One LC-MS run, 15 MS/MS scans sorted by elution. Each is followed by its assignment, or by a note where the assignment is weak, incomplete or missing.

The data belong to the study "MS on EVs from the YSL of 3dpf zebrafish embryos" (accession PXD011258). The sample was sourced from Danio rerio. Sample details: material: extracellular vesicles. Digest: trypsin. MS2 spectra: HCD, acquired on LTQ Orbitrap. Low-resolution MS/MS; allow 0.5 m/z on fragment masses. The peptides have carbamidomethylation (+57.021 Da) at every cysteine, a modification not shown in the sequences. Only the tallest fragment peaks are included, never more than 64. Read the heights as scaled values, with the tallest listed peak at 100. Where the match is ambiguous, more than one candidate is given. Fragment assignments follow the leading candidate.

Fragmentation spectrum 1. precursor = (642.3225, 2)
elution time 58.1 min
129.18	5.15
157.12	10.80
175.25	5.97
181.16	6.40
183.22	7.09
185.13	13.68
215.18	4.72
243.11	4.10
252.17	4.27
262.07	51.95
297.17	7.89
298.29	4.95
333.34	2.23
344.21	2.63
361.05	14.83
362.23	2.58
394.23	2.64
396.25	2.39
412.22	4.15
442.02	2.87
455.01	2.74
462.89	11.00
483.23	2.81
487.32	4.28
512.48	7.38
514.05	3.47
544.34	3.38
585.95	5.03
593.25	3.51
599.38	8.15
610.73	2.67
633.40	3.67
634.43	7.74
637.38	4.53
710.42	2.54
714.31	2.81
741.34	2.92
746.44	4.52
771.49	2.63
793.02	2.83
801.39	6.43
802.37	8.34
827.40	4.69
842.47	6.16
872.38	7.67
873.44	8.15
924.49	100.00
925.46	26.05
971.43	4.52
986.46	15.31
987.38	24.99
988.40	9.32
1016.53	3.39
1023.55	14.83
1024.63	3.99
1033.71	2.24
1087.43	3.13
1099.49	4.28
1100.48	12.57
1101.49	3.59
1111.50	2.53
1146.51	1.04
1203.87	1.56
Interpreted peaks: 175.25 y1+ | 714.31 y5+ | 801.39 y6+ | 872.38 y7+ | 986.46 y8+ | 1099.49 y9+ | 185.13 b2+ | 412.22 b4+ | 483.23 b5+ | 394.23 b4-H2O+ | 827.40 b8-H2O+ | 157.12 a2+ or y1-H2O+ | 633.40 prec-H2O++
Peptide call: SPINASQFYTR [highly likely, 90%]
PTMs: none | Monoisotopic mass: 1282.6306 Da | Protein match: Transmembrane protein 179B (tmem179b, Q7T392) | Species: Danio rerio | Measured neutral mass: 1282.630 Da | Residues the ladder does not order: S1-P2, Q7-T10

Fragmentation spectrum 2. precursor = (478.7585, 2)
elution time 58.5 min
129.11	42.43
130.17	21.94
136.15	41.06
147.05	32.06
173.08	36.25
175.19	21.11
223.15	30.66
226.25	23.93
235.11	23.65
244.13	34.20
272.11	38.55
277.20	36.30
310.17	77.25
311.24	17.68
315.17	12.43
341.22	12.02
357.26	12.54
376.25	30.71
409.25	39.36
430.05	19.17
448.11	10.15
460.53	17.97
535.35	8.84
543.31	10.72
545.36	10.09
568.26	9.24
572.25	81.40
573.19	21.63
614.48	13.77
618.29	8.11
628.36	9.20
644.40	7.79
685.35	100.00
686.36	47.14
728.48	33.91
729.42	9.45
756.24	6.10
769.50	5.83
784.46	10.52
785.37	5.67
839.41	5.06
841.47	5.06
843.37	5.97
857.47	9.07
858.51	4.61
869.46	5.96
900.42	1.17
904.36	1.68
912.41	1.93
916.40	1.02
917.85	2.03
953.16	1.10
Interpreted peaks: 147.05 y1+ | 310.17 y2+ | 409.25 y3+ | 572.25 y4+ | 685.35 y5+ | 784.46 y6+ | 841.47 y7+ | 173.08 b2+ | 272.11 b3+ | 129.11 y1-H2O+ | 244.13 a3+ | 136.15 imm Y | 573.19 y4+ M+1 | 686.36 y5+ M+1 | 785.37 y6+ M+1
Peptide call: DGVIYVYK [almost certain, 99%]
PTMs: none | Monoisotopic mass: 955.5015 Da | Protein match: AMP deaminase (ampd1, Q6P3G5) | Species: Danio rerio | Measured neutral mass: 955.502 Da | Residues the ladder does not order: none

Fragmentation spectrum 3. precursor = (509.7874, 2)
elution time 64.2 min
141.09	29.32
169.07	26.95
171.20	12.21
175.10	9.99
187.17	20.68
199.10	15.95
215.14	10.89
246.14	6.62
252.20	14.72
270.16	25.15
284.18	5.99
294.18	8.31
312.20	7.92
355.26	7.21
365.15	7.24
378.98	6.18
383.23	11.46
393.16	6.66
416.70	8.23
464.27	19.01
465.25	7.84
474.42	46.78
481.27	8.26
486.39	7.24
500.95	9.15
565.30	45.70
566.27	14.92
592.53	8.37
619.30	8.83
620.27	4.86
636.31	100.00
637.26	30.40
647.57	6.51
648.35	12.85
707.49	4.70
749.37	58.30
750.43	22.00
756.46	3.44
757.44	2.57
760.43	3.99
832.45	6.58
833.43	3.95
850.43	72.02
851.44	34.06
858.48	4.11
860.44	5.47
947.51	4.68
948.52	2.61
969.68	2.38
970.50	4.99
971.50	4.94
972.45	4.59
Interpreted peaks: 175.10 y1+ | 246.14 y2+ | 393.16 y3+ | 464.27 y4+ | 565.30 y5+ | 636.31 y6+ | 749.37 y7+ | 850.43 y8+ | 947.51 y9+ | 474.42 y9++ | 169.07 b2+ | 270.16 b3+ | 383.23 b4+ | 619.30 y6-NH3+ | 832.45 y8-H2O+ | 416.70 y8-H2O++ | 252.20 b3-H2O+ | 365.15 b4-H2O+ | 141.09 a2+ | 355.26 a4+ | 500.95 prec-H2O++ | 465.25 y4+ M+1 | 566.27 y5+ M+1 | 637.26 y6+ M+1 | 750.43 y7+ M+1 | 851.44 y8+ M+1 | 948.52 y9+ M+1
Peptide call: APTLATAFAR [almost certain, 99%]
PTMs: none | Monoisotopic mass: 1017.5607 Da | Protein match: Solute carrier family 43 member 2b isoform X1 (slc43a2b, A0ACD6B803) | Species: Danio rerio | Measured neutral mass: 1017.560 Da | Residues the ladder does not order: none

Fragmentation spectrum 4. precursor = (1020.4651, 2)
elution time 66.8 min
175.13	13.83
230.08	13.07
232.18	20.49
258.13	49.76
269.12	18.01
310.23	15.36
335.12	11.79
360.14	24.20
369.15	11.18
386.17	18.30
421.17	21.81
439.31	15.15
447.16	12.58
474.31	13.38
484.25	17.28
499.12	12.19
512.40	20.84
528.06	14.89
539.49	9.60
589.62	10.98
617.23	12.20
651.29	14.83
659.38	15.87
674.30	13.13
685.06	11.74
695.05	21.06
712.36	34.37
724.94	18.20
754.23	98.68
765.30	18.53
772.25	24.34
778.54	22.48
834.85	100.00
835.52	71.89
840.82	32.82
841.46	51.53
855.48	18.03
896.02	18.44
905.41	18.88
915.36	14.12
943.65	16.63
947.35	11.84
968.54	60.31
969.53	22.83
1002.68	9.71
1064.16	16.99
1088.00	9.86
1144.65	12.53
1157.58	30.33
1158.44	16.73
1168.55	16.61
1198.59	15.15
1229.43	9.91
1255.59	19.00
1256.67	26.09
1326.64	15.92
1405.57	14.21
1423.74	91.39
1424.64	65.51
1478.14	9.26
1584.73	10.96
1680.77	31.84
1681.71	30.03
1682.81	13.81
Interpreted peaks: 310.23 y2+ | 439.31 y3+ | 659.38 y5+ | 772.25 y6+ | 968.54 y8+ | 1198.59 y10+ | 1255.59 y11+ | 1326.64 y12+ | 1423.74 y13+ | 712.36 y13++ | 1680.77 y15+ | 840.82 y15++ | 905.41 y16++ | 232.18 b2+ | 360.14 b3+ | 617.23 b5+ | 421.17 y3-H2O+ | 1584.73 b15-NH3+ | 915.36 a9+ | 969.53 y8+ M+1 | 1424.64 y13+ M+1 | 1681.71 y15+ M+1
Peptide call: ACQPCPAGTEPVLGYEYK [almost certain, 99%]
PTMs: only the fixed ones | Monoisotopic mass: 2038.9128 Da | Protein match: Uncharacterized protein isoform X1 (elapor2a, A0AB32T786) | Species: Danio rerio | Measured neutral mass: 2038.916 Da | Residues the ladder does not order: A1-C2, P4-C5, T9-E10, P11-V12, G14-Y15, Y17-K18

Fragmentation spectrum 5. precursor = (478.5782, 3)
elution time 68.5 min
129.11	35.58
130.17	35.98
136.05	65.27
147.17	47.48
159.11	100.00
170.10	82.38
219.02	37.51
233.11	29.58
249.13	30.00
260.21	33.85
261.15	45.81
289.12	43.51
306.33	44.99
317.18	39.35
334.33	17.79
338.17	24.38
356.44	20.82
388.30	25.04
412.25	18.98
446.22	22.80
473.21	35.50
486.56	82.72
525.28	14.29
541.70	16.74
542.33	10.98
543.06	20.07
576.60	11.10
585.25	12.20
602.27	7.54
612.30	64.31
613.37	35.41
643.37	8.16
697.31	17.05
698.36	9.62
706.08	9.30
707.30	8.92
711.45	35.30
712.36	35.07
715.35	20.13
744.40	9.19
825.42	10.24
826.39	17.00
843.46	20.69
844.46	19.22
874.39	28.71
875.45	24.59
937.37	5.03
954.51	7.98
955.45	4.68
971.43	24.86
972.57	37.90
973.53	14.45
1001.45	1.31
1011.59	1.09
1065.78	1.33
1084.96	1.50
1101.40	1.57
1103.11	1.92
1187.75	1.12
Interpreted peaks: 147.17 y1+ | 388.30 y3+ | 525.28 y4+ | 612.30 y5+ | 711.45 y6+ | 356.44 y6++ | 874.39 y7+ | 971.43 y8+ | 486.56 y8++ | 334.33 b2+ | 129.11 y1-H2O+ | 954.51 y8-NH3+ | 306.33 a2+ or y5++ | 446.22 b7-H2O++ or b3-NH3+ | 136.05 imm Y | 159.11 imm W | 955.45 y8-NH3+ M+1
Peptide call: WFEPYVSHIQK [almost certain, 99%]
PTMs: none | Monoisotopic mass: 1432.7139 Da | Protein match: Apolipoprotein Ea (apoea, Q503V2) | Species: Danio rerio | Measured neutral mass: 1432.713 Da | Residues the ladder does not order: W1-F2, I9-Q10

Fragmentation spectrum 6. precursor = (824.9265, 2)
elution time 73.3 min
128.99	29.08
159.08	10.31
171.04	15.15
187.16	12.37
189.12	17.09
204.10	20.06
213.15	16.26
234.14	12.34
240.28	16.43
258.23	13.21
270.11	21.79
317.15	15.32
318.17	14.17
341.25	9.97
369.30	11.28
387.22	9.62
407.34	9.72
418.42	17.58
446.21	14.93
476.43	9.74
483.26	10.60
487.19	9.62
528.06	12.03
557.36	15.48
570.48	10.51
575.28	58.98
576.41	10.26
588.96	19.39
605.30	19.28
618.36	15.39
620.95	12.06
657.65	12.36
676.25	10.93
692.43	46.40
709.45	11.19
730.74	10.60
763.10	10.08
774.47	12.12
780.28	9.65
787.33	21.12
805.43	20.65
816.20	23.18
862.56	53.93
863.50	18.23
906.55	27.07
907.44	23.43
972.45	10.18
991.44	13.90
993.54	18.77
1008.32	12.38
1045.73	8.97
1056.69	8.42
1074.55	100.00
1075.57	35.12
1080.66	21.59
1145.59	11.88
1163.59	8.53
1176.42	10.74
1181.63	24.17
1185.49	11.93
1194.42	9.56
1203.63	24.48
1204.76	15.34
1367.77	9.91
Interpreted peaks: 204.10 y2+ | 317.15 y3+ | 618.36 y6+ | 862.56 y8+ | 1074.55 y10+ | 1203.63 y11+ | 774.47 y14++ | 189.12 b2+ | 318.17 b3+ | 446.21 b4+ | 575.28 b5+ | 787.33 b7+ | 187.16 y2-NH3+ | 171.04 b2-H2O+ | 557.36 b5-H2O+ | 816.20 prec-H2O++ | 576.41 b5+ M+1 | 863.50 y8+ M+1 | 1075.57 y10+ M+1 | 1204.76 y11+ M+1
Peptide call: TSEKEPDPFSLTIGK [almost certain, 99%]
PTMs: none | Monoisotopic mass: 1647.8356 Da | Protein match: Profilin (pfn1, E7F0A1) | Species: Danio rerio | Measured neutral mass: 1647.838 Da | Residues the ladder does not order: P6-D7, P8-F9, S10-T12, G14-K15

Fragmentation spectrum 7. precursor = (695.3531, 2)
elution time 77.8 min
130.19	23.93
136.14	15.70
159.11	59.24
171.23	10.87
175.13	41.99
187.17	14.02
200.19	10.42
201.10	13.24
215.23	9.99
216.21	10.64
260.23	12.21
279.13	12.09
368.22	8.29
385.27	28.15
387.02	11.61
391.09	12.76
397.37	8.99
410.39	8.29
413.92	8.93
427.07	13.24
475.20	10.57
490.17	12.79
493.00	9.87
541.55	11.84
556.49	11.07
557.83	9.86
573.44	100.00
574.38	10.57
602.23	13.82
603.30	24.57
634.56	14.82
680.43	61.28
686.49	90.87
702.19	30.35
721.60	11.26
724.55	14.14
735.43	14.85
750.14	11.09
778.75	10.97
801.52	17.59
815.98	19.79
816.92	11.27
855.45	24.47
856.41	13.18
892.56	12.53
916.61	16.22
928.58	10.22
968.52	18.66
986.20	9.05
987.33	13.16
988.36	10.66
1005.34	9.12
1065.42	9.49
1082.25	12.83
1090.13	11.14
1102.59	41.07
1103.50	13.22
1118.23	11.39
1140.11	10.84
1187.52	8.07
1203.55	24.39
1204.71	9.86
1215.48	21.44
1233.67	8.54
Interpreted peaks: 175.13 y1+ | 391.09 y3+ | 490.17 y4+ | 603.30 y5+ | 702.19 y6+ | 801.52 y7+ | 916.61 y8+ | 1102.59 y10+ | 1203.55 y11+ | 1215.48 b11+ | 385.27 b3-H2O+ | 260.23 a2+ | 686.49 prec-H2O++ | 1103.50 y10+ M+1 | 1204.71 y11+ M+1
Peptide call: WTDADVVLVSER [almost certain, 99%]
PTMs: none | Monoisotopic mass: 1388.6936 Da | Protein match: Ceramide synthase (tlcd3a, A0A0G2KHZ9) | Species: Danio rerio | Measured neutral mass: 1388.692 Da | Residues the ladder does not order: D3-A4, S10-E11

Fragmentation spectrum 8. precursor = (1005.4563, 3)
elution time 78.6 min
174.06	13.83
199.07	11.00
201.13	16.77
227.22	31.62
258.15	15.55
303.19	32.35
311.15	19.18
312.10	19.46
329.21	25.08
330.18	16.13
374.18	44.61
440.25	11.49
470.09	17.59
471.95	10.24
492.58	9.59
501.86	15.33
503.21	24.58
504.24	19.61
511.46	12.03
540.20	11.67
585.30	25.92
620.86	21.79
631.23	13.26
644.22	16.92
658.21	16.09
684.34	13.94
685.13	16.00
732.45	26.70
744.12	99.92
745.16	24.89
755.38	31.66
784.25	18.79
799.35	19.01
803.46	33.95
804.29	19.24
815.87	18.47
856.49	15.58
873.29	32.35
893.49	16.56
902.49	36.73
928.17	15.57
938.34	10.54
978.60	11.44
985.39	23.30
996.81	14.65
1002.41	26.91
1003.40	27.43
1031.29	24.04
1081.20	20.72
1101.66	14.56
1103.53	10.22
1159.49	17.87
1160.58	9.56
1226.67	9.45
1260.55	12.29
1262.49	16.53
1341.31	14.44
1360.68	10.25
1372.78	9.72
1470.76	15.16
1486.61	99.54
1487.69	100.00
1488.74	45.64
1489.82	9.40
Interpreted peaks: 732.45 y6+ | 803.46 y7+ | 902.49 y8+ | 1031.29 y9+ | 1159.49 y10+ | 1260.55 y11+ | 1486.61 y13+ | 744.12 y13++ | 893.49 y16++ | 174.06 b1+ | 303.19 b2+ | 374.18 b3+ | 503.21 b4+ | 631.23 b5+ | 873.29 b7+ | 1002.41 b8+ | 1101.66 b9+ | 258.15 y2-H2O+ | 644.22 y5-NH3+ | 985.39 b8-NH3+ | 804.29 y7+ M+1 | 1160.58 y10+ M+1 | 1487.69 y13+ M+1
Peptide call: [Acetyl]-MEAEQNQEVQEAVPETQEVAAQQEEK [almost certain, 99%]
PTMs: acetylation on the N-terminus | Monoisotopic mass: 3013.3459 Da | Protein match: 2',3'-cyclic-nucleotide 3'-phosphodiesterase (cnp, A0AC58J1L0) | Species: Danio rerio | Measured neutral mass: 3013.347 Da | Residues the ladder does not order: N6-Q7, E11-V13, P14-E15, A21-K26

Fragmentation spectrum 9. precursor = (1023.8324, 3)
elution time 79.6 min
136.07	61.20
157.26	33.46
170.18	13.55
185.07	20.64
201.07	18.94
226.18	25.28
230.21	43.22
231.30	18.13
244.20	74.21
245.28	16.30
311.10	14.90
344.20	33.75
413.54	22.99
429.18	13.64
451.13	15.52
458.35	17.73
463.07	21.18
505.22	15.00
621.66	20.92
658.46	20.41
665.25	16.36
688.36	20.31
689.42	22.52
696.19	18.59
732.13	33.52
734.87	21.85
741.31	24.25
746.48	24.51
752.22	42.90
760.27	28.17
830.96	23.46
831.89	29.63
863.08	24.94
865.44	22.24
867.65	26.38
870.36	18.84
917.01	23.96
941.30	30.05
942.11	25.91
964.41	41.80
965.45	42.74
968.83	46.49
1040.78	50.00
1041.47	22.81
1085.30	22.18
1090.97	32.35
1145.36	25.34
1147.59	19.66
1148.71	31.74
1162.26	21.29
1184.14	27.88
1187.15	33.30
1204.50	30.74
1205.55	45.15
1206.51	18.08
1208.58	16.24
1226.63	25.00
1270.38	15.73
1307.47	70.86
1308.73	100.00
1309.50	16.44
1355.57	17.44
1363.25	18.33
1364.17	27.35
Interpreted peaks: 244.20 y2+ | 688.36 y6+ | 1040.78 y19++ | 1364.17 y24++ | 230.21 b2+ | 344.20 b3+ | 752.22 b14++ | 226.18 y2-H2O+ | 867.65 y15-H2O++ | 1307.47 y23++ or y11+ | 136.07 imm Y
Peptide call: TQNIYELQEAGAQGVCKTQYVISEDPK [about even, 60%]
Measured neutral mass: 3068.475 Da

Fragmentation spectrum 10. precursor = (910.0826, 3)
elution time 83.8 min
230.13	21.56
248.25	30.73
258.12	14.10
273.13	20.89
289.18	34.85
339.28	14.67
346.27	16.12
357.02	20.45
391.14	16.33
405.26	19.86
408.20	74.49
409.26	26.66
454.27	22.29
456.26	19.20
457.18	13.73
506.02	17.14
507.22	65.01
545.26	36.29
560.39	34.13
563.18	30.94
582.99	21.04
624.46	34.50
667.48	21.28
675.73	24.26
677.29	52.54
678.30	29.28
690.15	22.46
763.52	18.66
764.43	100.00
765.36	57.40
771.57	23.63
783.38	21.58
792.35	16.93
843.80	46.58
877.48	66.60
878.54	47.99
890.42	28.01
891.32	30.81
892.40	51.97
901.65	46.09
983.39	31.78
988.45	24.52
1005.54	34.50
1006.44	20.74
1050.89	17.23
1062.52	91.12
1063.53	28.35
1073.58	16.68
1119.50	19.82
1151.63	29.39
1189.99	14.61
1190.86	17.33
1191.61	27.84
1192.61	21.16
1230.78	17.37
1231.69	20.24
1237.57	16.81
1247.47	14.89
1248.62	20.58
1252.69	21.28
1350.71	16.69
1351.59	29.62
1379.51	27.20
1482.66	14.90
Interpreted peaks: 248.25 y2+ | 408.20 y3+ | 507.22 y4+ | 677.29 y6+ | 339.28 y6++ | 764.43 y7+ | 877.48 y8+ | 1005.54 y9+ | 1062.52 y10+ | 1350.71 y12+ | 675.73 y12++ | 563.18 b5+ | 792.35 b7+ | 891.32 b8+ | 1119.50 b10+ | 560.39 b10++ | 1247.47 b11+ | 624.46 b11++ | 690.15 b12++ | 983.39 b17++ | 230.13 y2-H2O+ | 391.14 y3-NH3+ | 545.26 b5-H2O+ | 988.45 b9-NH3+ or y9-NH3+ | 409.26 y3+ M+1 | 678.30 y6+ M+1 | 765.36 y7+ M+1 | 878.54 y8+ M+1 | 1006.44 y9+ M+1 | 1063.53 y10+ M+1
Peptide call: TGPCFTQVNNQMCQGQLSGIVCTK [almost certain, 99%]
PTMs: only the fixed ones | Monoisotopic mass: 2727.2237 Da | Measured neutral mass: 2727.226 Da | Residues the ladder does not order: T1-F5, T6-Q7, C13-Q14, G19-I20, T23-K24

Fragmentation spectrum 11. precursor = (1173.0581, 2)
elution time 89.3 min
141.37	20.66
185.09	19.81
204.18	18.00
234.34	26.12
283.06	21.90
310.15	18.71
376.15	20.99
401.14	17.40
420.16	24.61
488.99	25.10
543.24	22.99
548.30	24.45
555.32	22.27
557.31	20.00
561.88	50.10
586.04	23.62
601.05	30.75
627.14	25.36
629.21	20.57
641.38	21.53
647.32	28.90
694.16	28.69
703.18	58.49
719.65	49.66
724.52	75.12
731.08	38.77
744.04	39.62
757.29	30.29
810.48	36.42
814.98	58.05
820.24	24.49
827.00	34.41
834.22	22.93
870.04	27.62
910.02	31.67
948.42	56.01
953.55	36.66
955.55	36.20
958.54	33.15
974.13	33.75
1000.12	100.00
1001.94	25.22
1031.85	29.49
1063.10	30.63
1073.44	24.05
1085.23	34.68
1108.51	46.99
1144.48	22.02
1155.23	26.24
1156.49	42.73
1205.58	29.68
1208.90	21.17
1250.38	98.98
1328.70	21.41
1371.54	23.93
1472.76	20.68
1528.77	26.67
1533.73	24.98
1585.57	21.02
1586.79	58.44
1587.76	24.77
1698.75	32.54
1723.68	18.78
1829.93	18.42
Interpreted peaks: 948.42 y9+ | 1108.51 y10+ | 1528.77 y14+ | 1585.57 y15+ | 1698.75 y16+ | 1144.48 y21++ | 629.21 b6-H2O+ or y6-H2O+ | 647.32 b6+ or y6+
Peptide call: GPVTYELGGTYVCEATNSIGTR [highly likely, 90%]
PTMs: only the fixed ones | Monoisotopic mass: 2344.1005 Da | Protein match: Nectin 1b (nectin1b, B0JYH6) | Species: Danio rerio | Measured neutral mass: 2344.102 Da | Residues the ladder does not order: P2-E6, G9-V12, E14-R22

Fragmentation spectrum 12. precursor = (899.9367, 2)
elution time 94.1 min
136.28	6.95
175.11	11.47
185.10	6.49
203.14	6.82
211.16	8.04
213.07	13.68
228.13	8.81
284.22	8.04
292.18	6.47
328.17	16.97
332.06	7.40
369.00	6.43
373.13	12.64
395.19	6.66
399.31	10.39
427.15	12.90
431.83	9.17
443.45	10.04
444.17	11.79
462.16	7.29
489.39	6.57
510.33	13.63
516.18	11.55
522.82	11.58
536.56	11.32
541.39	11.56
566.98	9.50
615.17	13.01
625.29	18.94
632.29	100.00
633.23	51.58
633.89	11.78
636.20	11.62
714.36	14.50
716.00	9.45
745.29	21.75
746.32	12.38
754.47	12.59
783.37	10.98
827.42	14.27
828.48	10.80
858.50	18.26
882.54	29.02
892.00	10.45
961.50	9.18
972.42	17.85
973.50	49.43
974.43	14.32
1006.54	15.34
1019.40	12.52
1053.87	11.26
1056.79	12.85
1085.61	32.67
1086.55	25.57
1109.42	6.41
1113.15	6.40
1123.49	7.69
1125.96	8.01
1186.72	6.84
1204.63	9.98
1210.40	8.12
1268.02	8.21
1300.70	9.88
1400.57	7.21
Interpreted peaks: 175.11 y1+ | 632.29 y5+ | 745.29 y6+ | 858.50 y7+ | 972.42 y8+ | 1085.61 y9+ | 615.17 b6+ | 714.36 b7+ | 827.42 b8+ | 633.23 y5+ M+1 | 746.32 y6+ M+1 | 1086.55 y9+ M+1
Peptide call: ATDPDDVINLIPACER [highly likely, 90%]
PTMs: only the fixed ones | Monoisotopic mass: 1797.8567 Da | Protein match: Synaptophysin b (sypb, B0S6H6) | Species: Danio rerio | Measured neutral mass: 1797.859 Da | Residues the ladder does not order: A1-D6, P12-E15

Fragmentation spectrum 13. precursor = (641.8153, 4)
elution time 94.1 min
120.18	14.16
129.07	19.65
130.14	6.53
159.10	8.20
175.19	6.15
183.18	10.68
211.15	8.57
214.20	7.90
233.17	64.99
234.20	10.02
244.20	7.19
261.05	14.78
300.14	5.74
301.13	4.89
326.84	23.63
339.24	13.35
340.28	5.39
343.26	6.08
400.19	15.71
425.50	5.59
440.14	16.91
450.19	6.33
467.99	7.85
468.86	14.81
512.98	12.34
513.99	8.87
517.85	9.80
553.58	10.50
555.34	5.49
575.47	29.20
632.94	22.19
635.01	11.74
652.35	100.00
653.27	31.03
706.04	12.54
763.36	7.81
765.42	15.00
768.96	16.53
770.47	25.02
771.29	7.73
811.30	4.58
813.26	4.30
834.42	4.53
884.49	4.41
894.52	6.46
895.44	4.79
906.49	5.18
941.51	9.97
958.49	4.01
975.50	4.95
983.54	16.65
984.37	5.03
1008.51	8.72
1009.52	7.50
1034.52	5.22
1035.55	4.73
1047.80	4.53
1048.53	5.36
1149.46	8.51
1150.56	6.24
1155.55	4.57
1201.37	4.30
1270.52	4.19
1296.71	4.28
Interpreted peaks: 175.19 y1+ | 440.14 y3+ | 555.34 y4+ | 652.35 y5+ | 326.84 y5++ | 765.42 y6+ | 894.52 y7+ | 1008.51 y8+ | 1155.55 y9+ | 1270.52 y10+ | 983.54 y15++ | 768.96 y18+++ | 261.05 b2+ | 300.14 b5++ | 1149.46 b9-NH3+ | 233.17 a2+ | 120.18 imm F | 653.27 y5+ M+1 | 1150.56 b9-NH3+ M+1
Peptide call: FIPLKPCFYQDFNEIPDQHR [almost certain, 99%]
PTMs: only the fixed ones | Monoisotopic mass: 2563.2318 Da | Protein match: Secretory carrier-associated membrane protein 5 (scamp5, Q6P0C7) | Species: Danio rerio | Measured neutral mass: 2563.232 Da | Residues the ladder does not order: F1-I2, P3-K5, P6-Q10, Q18-H19

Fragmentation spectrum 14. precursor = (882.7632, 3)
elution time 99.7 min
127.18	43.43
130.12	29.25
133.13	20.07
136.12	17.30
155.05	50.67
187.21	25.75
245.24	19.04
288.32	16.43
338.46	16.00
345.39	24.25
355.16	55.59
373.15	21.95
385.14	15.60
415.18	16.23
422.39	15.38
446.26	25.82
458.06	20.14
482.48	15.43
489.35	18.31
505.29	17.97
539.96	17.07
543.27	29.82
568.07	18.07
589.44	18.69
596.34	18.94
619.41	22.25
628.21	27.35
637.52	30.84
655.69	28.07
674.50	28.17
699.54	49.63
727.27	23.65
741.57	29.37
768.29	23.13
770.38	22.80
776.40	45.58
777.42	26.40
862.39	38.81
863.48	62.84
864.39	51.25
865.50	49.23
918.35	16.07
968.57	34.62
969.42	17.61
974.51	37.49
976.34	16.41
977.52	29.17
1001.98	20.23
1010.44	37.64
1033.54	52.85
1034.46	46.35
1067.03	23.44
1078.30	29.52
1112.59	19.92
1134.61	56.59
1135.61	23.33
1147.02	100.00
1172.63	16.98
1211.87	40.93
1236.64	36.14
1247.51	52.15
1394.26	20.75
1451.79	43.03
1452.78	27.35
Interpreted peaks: 422.39 y3+ | 776.40 y6+ | 863.48 y7+ | 1033.54 y9+ | 1134.61 y10+ | 568.07 y10++ | 1451.79 y13+ | 974.51 y17++ | 1010.44 y18++ | 1067.03 y19++ | 1147.02 y20++ | 155.05 b2+ | 355.16 b4+ | 628.21 b6+ | 862.39 b8+ | 130.12 y1-NH3+ | 127.18 a2+ | 136.12 imm Y | 777.42 y6+ M+1 | 1135.61 y10+ M+1 | 1452.78 y13+ M+1
Peptide call: GPAECLAYFSVSETTGLSPEQFKK [almost certain, 99%]
PTMs: only the fixed ones | Monoisotopic mass: 2645.2683 Da | Protein match: Calcium-transporting ATPase (atp2a1l, A0A2R8RK22) | Species: Danio rerio | Measured neutral mass: 2645.268 Da | Residues the ladder does not order: G1-P2, A3-E4, F9-V11, S12-T14, G16-L17, P19-Q21, F22-K24

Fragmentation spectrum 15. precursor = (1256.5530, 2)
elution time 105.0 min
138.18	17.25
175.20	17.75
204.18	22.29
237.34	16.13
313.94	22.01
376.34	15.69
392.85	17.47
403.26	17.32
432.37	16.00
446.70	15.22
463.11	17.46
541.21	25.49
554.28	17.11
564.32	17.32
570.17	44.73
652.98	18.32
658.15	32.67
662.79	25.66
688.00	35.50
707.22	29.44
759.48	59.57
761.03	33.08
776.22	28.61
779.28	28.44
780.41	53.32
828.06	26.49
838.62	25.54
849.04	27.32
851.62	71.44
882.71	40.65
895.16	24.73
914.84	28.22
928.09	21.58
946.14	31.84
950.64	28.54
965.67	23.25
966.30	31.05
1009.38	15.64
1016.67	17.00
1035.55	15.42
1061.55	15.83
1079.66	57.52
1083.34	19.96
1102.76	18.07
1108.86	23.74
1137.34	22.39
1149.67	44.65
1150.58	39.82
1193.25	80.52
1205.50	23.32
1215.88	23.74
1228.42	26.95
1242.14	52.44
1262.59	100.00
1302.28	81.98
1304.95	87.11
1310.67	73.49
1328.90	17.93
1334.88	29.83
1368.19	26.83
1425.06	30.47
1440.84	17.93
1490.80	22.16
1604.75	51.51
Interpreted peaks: 780.41 y7+ | 851.62 y8+ | 950.64 y9+ | 1149.67 y11+ | 1262.59 y12+ | 1490.80 y14+ | 1604.75 y15+ | 1228.42 y23++ | 403.26 b4+ | 1137.34 b11+ | 1061.55 y10-NH3+ | 895.16 y17-H2O++ | 1150.58 y11+ M+1
Peptide call: GDDDSSEAMNDILAQVATNTETSK [highly likely, 90%]
PTMs: none | Monoisotopic mass: 2511.0919 Da | Protein match: AP-1 complex subunit gamma (ap1g1, A0AB32TXY2) | Species: Danio rerio | Measured neutral mass: 2511.091 Da | Residues the ladder does not order: S5-M9, A14-Q15, T18-K24